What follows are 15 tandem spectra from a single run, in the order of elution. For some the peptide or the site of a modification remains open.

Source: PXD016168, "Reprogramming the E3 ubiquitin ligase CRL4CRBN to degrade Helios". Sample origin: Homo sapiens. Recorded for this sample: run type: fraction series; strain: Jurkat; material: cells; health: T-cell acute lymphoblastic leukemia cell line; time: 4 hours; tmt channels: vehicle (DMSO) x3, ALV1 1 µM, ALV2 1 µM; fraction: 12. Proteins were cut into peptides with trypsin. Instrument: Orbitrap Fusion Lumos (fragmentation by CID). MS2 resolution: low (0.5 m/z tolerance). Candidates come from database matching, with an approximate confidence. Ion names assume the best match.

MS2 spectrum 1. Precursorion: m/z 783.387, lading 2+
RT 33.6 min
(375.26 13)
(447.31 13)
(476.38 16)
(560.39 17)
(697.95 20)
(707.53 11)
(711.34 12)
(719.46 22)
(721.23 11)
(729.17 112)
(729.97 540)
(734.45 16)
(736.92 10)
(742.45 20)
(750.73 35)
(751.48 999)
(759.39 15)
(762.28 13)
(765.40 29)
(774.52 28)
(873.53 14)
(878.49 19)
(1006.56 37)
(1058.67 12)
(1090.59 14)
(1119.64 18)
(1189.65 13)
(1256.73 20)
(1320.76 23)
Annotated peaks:
375.26,y3 +EAR
719.46,y7
1320.76,b12
774.52,p-H2O^2
Proposed peptide: (+229.16)-M(+15.99)MGGAGPGSSLEAR (0.85); alternatively (+229.16)-MM(+15.99)GGAGPGSSLEAR (0.05)
Backbone bonds with an ion: 3 of 13
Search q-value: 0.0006
Source protein: Protein Wiz (WIZ, O95785)
Protein positions: 1113-1126

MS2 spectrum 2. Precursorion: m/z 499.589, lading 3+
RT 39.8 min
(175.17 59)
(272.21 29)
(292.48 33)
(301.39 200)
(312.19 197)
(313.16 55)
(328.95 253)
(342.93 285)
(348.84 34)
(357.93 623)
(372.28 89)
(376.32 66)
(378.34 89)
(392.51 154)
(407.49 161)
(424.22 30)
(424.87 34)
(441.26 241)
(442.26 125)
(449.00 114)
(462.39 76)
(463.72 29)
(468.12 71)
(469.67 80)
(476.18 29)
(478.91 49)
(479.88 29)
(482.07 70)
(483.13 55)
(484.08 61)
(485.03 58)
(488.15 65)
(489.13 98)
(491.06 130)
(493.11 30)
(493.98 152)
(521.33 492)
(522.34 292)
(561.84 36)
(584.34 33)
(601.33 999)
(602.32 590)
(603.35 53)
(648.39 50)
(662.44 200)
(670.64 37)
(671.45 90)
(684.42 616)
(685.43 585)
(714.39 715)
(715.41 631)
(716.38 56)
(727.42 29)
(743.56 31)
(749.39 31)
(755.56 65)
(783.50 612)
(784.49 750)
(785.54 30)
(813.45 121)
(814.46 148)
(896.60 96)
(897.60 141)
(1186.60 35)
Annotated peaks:
175.17,y1 +R
312.19,y2 +H
441.26,y3 +E
601.33,y4 +C(+57.02)
301.39,y4^2
714.39,y5 +L
357.93,y5^2
813.45,y6 +V
407.49,y6^2
489.13,y7^2 +Y
521.33,b2 +(+229.16)-QY
684.42,b3 +Y
342.93,b3^2
783.50,b4 +V
392.51,b4^2
896.60,b5 +L
449.00,b5^2
424.22,y3-NH3
348.84,y5-H2O^2
493.98,p-H2O^3
Proposed peptide: (+229.16)-QYYVLC(+57.02)EHR (0.99)
Backbone bonds with an ion: 7 of 8
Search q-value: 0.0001
Source protein: ATP-dependent RNA helicase DDX25 (DDX25, Q9UHL0)
Protein positions: 314-322

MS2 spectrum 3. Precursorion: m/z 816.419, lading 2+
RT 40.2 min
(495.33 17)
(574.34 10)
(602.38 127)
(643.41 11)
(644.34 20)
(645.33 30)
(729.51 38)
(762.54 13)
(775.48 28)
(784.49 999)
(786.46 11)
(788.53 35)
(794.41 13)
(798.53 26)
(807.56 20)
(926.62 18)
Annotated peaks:
788.53,b6
Proposed peptide: (+229.16)-TTAATLM(+15.99)NAYSSR (0.60); alternatively another sequence or form (0.40)

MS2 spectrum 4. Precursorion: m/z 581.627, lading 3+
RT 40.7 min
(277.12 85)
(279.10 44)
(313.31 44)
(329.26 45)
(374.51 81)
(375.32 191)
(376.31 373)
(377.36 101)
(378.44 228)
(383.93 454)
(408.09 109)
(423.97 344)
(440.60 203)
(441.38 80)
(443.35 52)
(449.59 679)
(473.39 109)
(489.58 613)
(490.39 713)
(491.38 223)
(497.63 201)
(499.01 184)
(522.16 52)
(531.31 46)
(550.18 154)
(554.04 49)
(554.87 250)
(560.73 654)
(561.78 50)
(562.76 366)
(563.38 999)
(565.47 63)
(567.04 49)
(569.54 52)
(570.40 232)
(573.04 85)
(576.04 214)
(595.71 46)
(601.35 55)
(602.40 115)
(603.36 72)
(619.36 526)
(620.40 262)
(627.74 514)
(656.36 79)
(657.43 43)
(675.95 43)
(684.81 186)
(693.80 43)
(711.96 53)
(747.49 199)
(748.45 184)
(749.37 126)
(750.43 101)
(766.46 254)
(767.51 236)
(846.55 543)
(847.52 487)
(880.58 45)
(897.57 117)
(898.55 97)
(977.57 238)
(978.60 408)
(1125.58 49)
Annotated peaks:
376.31,y1 +K(+229.16)
490.39,y2 +N
619.36,y3 +E
766.46,y4 +M(+15.99)
383.93,y4^2
897.57,y5 +M
449.59,y5^2
499.01,y6^2 +V
329.26,b1 +(+229.16)-V
443.35,b2 +N
747.49,b5 +SGC(+57.02)
374.51,b5^2
846.55,b6 +V
423.97,b6^2
977.57,b7 +M
489.58,b7^2
562.76,b8^2 +M(+15.99)
627.74,b9^2 +E
473.39,y2-NH3
601.35,y3-H2O
602.40,y3-NH3
554.04,b8-H2O^2
576.04,p-H2O^3
377.36,y1 M+1
491.38,y2 M+1
620.40,y3 M+1
Proposed peptide: (+229.16)-VNSGC(+57.02)VMM(+15.99)ENK(+229.16) (0.98)
Backbone bonds with an ion: 8 of 10
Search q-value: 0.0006
Source protein: Microtubule-actin cross-linking factor 1, isoforms 1/2/3/4/5 (MACF1, Q9UPN3)
Protein positions: 5112-5122

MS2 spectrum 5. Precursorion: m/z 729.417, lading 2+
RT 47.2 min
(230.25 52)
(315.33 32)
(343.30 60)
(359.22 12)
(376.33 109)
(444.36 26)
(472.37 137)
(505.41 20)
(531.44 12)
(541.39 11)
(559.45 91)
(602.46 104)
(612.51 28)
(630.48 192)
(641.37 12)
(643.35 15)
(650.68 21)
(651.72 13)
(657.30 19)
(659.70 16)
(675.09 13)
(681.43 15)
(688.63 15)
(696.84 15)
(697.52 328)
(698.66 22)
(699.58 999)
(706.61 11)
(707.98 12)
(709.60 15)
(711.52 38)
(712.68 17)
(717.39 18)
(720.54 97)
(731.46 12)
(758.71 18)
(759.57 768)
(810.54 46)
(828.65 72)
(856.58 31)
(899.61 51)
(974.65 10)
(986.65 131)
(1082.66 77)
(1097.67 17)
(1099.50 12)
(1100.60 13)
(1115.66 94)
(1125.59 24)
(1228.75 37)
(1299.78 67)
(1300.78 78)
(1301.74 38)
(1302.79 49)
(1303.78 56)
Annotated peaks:
376.33,y1 +K(+229.16)
505.41,y2 +E
602.46,y3 +P
699.58,y4 +P
899.61,y6 +AE
986.65,y7 +S
1115.66,y8 +E
343.30,b1 +(+229.16)-L
472.37,b2 +E
559.45,b3 +S
630.48,b4 +A
759.57,b5 +E
856.58,b6 +P
1082.66,b8 +PE
810.54,y5-H2O
612.51,b4-H2O
315.33,a1
444.36,a2
720.54,p-H2O^2
Proposed peptide: (+229.16)-LESAEPPEK(+229.16) (0.99)
Backbone bonds with an ion: 8 of 8
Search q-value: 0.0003
Source protein: AT-rich interactive domain-containing protein 3A (ARID3A, Q99856)
Protein positions: 453-461

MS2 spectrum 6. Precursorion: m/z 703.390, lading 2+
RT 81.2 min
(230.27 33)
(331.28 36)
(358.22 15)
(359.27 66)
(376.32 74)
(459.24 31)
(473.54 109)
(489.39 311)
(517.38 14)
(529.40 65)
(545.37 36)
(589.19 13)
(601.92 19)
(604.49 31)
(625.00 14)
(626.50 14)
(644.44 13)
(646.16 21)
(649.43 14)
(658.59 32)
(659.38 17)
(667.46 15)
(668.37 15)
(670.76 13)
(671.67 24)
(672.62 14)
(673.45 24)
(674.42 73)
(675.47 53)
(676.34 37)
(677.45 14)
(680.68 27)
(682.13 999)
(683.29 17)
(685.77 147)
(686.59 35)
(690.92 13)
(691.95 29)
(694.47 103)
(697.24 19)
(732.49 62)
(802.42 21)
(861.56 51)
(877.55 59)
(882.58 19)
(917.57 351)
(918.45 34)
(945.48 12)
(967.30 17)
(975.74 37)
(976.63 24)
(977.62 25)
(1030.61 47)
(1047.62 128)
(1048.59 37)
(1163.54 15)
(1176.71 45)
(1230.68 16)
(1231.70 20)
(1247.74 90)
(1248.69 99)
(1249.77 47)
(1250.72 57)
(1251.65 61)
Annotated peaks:
376.32,y1 +K(+229.16)
489.39,y2 +L
604.49,y3 +D
732.49,y4 +Q
861.56,y5 +E
1047.62,y6 +W
545.37,b2 +(+229.16)-EW
674.42,b3 +E
802.42,b4 +Q
917.57,b5 +D
331.28,a1
694.47,p-H2O^2
918.45,b5 M+1
1048.59,y6 M+1
Proposed peptide: (+229.16)-EWEQDLK(+229.16) (0.99)
Backbone bonds with an ion: 6 of 6
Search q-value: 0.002
Source protein: Centromere-associated protein E (CENPE, Q02224)
Protein positions: 2327-2333

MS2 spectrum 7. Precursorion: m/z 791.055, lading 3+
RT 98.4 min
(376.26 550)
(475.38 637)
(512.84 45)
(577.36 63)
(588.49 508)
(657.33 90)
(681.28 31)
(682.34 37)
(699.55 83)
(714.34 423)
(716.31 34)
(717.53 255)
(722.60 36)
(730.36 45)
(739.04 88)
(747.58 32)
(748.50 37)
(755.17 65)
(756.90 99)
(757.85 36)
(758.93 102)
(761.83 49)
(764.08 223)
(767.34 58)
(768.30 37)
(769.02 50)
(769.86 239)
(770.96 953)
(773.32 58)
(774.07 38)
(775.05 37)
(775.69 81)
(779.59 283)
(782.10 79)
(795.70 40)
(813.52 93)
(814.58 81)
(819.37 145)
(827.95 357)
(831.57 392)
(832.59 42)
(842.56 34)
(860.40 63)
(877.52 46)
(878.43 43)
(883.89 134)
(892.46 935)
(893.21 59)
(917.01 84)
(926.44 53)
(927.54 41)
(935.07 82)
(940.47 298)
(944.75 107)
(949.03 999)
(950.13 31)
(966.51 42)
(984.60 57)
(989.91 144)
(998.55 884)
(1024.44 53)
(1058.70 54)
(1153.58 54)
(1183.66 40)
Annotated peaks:
376.26,y1 +K(+229.16)
475.38,y2 +V
588.49,y3 +L
717.53,y4 +E
831.57,y5 +N
944.75,y6 +L
1058.70,y7 +N
730.36,b4
1024.44,b6 +FM(+15.99)
512.84,b6^2
1153.58,b7 +E
577.36,b7^2
657.33,b8^2 +C(+57.02)
714.34,b9^2 +N
770.96,b10^2 +L
827.95,b11^2 +N
892.46,b12^2 +E
949.03,b13^2 +L
998.55,b14^2 +V
699.55,y4-H2O
813.52,y5-H2O
739.04,y10-H2O^2
832.59,y5 M+1
Proposed peptide: (+229.16)-HM(+15.99)SEFM(+15.99)EC(+57.02)NLNELVK(+229.16) (0.99)
Backbone bonds with an ion: 10 of 14
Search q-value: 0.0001
Source protein: Proteasome subunit alpha type-1 (PSMA1, P25786)
Protein positions: 175-189

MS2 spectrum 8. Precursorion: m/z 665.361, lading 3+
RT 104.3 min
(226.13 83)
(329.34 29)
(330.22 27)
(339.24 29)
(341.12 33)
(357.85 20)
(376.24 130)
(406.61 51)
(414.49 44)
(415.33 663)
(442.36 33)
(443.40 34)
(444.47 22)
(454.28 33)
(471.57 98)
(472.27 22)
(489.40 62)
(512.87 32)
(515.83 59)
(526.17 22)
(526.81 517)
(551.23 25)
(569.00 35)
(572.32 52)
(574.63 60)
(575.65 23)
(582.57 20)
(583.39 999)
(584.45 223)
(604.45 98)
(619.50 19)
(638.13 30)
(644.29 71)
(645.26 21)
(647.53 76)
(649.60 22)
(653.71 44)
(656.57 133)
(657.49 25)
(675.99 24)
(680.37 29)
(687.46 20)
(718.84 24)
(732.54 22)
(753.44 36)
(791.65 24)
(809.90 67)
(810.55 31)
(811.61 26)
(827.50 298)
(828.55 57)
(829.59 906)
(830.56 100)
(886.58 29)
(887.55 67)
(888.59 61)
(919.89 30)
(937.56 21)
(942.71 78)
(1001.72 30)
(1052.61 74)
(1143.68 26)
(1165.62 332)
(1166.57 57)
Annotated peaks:
376.24,y1 +K(+229.16)
489.40,y2 +L
604.45,y3 +D
732.54,y4 +Q
829.59,y5 +P
415.33,y5^2
942.71,y6 +L
680.37,b4
827.50,b5 +M(+15.99)
1052.61,b7 +PQ
526.81,b7^2
1165.62,b8 +L
583.39,b8^2
753.44,b11^2 +PQD
471.57,y6^2 or y2-H2O
828.55,b5 M+1
830.56,y5 M+1
1166.57,b8 M+1
Proposed peptide: (+229.16)-YSAEM(+15.99)PQLPQDLK(+229.16) (0.99)
Backbone bonds with an ion: 8 of 12
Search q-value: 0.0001
Source protein: DNA polymerase alpha catalytic subunit (POLA1, P09884)
Protein positions: 457-469

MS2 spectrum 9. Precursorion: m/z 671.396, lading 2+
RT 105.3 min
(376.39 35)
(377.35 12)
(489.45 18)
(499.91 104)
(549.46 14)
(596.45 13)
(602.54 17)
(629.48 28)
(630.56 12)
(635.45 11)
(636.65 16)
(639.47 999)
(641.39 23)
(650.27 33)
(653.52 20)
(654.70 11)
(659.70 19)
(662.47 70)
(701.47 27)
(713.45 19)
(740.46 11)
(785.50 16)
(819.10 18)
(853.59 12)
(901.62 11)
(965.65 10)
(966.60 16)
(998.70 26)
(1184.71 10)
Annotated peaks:
376.39,y1 +K(+229.16)
489.45,y2 +L
602.54,y3 +I
740.46,b4
966.60,b6 +IL
662.47,p-H2O^2
Proposed peptide: (+229.16)-FSM(+15.99)EILK(+229.16) (0.50); alternatively (+229.16)-M(+15.99)FESILK(+229.16) (0.30); alternatively (+229.16)-FSM(+15.99)ELLK(+229.16) (0.05)

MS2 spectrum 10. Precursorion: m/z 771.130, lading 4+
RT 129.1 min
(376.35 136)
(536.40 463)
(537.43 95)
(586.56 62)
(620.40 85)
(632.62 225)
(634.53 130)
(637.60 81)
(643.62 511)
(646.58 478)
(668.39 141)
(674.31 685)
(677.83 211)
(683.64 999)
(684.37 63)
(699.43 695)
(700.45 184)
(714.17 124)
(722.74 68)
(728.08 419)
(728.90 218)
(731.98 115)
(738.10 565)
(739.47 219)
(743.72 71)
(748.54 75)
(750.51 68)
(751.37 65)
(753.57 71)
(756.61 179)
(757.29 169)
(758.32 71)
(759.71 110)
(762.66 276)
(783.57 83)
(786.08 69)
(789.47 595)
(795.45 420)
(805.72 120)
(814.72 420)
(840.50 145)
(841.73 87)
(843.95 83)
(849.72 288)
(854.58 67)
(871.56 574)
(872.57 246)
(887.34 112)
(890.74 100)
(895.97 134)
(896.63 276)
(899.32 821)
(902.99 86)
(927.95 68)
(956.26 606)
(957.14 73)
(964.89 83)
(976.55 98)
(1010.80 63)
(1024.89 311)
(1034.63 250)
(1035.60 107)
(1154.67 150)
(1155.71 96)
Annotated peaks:
376.35,y1 +K(+229.16)
536.40,y2 +C(+57.02)
699.43,y3 +Y
871.56,y5 +TA
1034.63,y6 +Y
586.56,y7^2 +H
786.08,y12^2
814.72,y13^2 +G
895.97,y14^2 +Y
964.89,y15^2 +H
743.72,y18^3 +VSN
620.40,b3 +(+229.16)-YNL
854.58,b5 +FS
1154.67,b8 +VSN
646.58,b9^2 +H
728.08,b10^2 +Y
756.61,b11^2 +G
899.32,b14^2 +GLD
927.95,b15^2 +G
956.26,b16^2 +G
1024.89,b17^2 +H
683.64,b17^3
738.10,b18^3 +Y
795.45,b20^3 +TA
849.72,b21^3 +Y
902.99,b22^3 +C(+57.02)
753.57,y4-NH3
750.51,b4-NH3
739.47,a4
643.62,y15^3 or y9^2
537.43,y2 M+1
700.45,y3 M+1
872.57,y5 M+1
1035.60,y6 M+1
1155.71,b8 M+1
Proposed peptide: (+229.16)-YNLFSVSNHYGGLDGGHYTAYC(+57.02)K(+229.16) (0.99)
Backbone bonds with an ion: 14 of 22
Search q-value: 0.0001
Source protein: Ubiquitin carboxyl-terminal hydrolase 8 (USP8, P40818)
Protein positions: 1051-1073

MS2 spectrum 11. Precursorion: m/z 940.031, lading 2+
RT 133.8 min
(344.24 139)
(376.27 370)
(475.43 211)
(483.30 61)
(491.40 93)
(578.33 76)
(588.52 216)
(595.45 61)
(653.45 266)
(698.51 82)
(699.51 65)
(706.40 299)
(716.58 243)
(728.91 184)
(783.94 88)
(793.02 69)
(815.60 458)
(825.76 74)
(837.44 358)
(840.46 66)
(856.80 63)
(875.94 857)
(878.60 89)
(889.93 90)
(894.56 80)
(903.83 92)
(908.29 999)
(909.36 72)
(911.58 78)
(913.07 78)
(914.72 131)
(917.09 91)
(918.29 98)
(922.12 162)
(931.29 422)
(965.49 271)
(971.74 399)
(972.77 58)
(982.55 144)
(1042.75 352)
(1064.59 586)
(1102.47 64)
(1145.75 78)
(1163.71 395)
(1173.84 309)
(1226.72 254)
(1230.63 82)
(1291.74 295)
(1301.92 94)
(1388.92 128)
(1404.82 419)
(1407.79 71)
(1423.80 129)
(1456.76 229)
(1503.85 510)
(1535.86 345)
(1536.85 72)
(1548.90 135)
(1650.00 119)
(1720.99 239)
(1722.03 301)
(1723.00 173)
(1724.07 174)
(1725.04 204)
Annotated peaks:
376.27,y1 +K(+229.16)
475.43,y2 +V
588.52,y3 +L
716.58,y4 +Q
815.60,y5 +V
914.72,y6 +V
971.74,y7 +G
1042.75,y8 +A
1173.84,y9 +M
1301.92,y10 +Q
1388.92,y11 +S
1548.90,y12 +C(+57.02)
491.40,b2 +(+229.16)-TC(+57.02)
578.33,b3 +S
706.40,b4 +Q
837.44,b5 +M
965.49,b7 +AG
1064.59,b8 +V
1163.71,b9 +V
1291.74,b10 +Q
1404.82,b11 +L
1503.85,b12 +V
698.51,y4-H2O
1145.75,b9-H2O
931.29,p-H2O^2
972.77,y7 M+1
Proposed peptide: (+229.16)-TC(+57.02)SQMAGVVQLVK(+229.16) (0.99)
Backbone bonds with an ion: 12 of 12
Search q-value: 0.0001
Source protein: Mitochondrial potassium channel (CCDC51, Q96ER9)
Protein positions: 330-342

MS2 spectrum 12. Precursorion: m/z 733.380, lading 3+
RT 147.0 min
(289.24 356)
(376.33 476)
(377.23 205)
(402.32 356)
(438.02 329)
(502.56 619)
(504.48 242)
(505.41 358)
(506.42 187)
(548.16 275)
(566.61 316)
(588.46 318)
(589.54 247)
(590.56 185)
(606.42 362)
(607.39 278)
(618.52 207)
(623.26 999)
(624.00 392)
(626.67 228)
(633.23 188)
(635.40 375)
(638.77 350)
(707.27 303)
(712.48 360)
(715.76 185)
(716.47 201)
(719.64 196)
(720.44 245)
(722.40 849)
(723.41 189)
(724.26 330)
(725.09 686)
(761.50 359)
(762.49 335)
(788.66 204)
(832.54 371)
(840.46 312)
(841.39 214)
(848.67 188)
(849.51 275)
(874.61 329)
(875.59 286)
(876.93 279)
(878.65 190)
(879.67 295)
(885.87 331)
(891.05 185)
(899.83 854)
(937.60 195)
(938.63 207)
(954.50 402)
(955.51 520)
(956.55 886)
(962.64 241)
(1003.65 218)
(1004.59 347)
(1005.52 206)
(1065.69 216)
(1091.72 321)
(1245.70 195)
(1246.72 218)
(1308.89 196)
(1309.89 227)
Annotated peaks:
289.24,y2 +NR
402.32,y3 +I
606.42,y5 +GF
840.46,y7 +SM(+15.99)
954.50,y8 +N
719.64,y12^2
505.41,b2 +(+229.16)-FQ
761.50,b4 +QQ
874.61,b5 +L
1003.65,b6 +E
623.26,b8^2 +QL
955.51,b14^2
588.46,y5-H2O
841.39,y7 M+1
Proposed peptide: (+229.16)-FQQQLEQLNSM(+15.99)GFINR (0.90)
Backbone bonds with an ion: 9 of 15
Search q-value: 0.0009
Source protein: Ubiquilin-4 (UBQLN4, Q9NRR5)
Protein positions: 559-574

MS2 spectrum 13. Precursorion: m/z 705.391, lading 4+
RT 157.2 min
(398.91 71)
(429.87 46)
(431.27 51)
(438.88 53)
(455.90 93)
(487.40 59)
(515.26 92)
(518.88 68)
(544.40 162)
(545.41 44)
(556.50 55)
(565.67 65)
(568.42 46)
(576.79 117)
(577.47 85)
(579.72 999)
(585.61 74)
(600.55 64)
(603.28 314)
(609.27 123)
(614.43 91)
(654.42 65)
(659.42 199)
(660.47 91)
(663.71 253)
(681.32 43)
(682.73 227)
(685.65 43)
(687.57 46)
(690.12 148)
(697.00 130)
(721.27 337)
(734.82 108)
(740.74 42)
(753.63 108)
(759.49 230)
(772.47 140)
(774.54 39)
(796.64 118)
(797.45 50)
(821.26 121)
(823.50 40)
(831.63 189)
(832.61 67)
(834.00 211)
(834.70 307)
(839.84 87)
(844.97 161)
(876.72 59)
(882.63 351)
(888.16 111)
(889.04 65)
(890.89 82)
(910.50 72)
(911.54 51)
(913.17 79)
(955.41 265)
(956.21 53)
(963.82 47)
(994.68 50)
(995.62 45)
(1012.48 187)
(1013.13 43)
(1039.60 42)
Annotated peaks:
431.27,y3 +QQR
544.40,y4 +L
659.42,y5 +D
796.64,y6 +H
910.50,y7 +N
455.90,y7^2
1039.60,y8 +E
576.79,y9^2 +L
690.12,y11^2 +PE
831.63,y13^2 +PW
515.26,b3 +(+229.16)-ATL
614.43,b4 +V
579.72,b6^2 +WK(+229.16)
834.00,b10^2
890.89,b11^2 +L
955.41,b12^2 +E
1012.48,b13^2 +N
839.84,b17^3
882.63,b18^3 +Q
487.40,a3
545.41,y4 M+1
660.47,y5 M+1
797.45,y6 M+1
911.54,y7 M+1
Proposed peptide: (+229.16)-ATLVWK(+229.16)PWPELENHDLQQR (0.99)
Backbone bonds with an ion: 13 of 18
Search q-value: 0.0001
Source protein: Transcriptional-regulating factor 1 (TRERF1, Q96PN7)
Protein positions: 807-825

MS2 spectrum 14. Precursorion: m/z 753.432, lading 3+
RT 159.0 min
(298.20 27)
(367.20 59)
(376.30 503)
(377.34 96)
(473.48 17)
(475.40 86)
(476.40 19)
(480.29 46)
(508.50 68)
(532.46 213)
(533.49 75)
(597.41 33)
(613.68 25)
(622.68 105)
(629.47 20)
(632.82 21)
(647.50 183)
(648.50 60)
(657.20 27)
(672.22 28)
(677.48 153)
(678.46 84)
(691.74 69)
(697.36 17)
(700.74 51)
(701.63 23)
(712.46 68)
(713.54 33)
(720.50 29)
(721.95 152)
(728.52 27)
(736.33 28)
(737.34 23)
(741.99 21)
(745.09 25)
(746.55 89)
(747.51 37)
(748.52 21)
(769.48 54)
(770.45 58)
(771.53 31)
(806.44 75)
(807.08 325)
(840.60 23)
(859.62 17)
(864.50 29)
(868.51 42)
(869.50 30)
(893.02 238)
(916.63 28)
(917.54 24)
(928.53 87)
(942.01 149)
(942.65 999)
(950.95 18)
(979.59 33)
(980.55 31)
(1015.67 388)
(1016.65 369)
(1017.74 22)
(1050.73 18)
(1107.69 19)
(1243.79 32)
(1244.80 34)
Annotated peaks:
376.30,y1 +K(+229.16)
475.40,y2 +V
532.46,y3 +G
647.50,y4 +D
746.55,y5 +V
859.62,y6 +L
1243.79,y10
622.68,y10^2
672.22,y11^2 +V
677.48,b4
916.63,b7 +APA
1015.67,b8 +V
942.01,b17^2
629.47,y4-H2O
728.52,y5-H2O
720.50,a5
377.34,y1 M+1
476.40,y2 M+1
533.49,y3 M+1
648.50,y4 M+1
678.46,b4 M+1
747.51,y5 M+1
Proposed peptide: (+229.16)-GQYVAPAVPAESLVDGVK(+229.16) (0.99)
Backbone bonds with an ion: 9 of 17
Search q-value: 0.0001
Source protein: M-phase phosphoprotein 9 (MPHOSPH9, Q99550)
Protein positions: 227-244

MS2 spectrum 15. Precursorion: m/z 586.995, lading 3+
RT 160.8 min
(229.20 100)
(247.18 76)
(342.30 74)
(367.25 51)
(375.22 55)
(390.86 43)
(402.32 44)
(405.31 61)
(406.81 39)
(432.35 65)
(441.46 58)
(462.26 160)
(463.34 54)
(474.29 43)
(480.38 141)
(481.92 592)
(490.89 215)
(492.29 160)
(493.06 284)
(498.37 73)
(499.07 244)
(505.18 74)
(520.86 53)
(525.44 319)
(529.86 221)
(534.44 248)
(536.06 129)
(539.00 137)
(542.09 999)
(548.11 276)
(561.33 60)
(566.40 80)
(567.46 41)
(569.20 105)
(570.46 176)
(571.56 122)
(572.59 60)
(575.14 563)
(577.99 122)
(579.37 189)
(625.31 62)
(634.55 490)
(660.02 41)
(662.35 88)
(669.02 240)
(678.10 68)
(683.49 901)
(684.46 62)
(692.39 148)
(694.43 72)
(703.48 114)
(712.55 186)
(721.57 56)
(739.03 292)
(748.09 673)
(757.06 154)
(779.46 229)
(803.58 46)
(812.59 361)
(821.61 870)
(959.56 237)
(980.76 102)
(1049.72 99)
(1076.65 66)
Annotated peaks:
247.18,y2 +EV
405.31,y4 +SA
492.29,y5 +S
579.37,y6 +S
692.39,y7 +I
779.46,y8 +S
1076.65,y11 +PTV
402.32,b2 +(+229.16)-AT
570.46,b4 +PA
683.49,b5 +L
980.76,b8 +PTV
490.89,b8^2
534.44,b9^2 +S
634.55,b11^2 +IS
678.10,b12^2 +S
721.57,b13^2 +S
757.06,b14^2 +A
821.61,b15^2 +E
229.20,y2-H2O
474.29,y5-H2O
561.33,y6-H2O
481.92,b8-H2O^2
1049.72,b9-H2O
525.44,b9-H2O^2
669.02,b12-H2O^2
712.55,b13-H2O^2
748.09,b14-H2O^2
812.59,b15-H2O^2
684.46,b5 M+1
Proposed peptide: (+229.16)-ATPALPTVSISSSAEV (0.99)
Backbone bonds with an ion: 11 of 15
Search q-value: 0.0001
Source protein: Dedicator of cytokinesis protein 10 (DOCK10, Q96BY6)
Protein positions: 2171-2186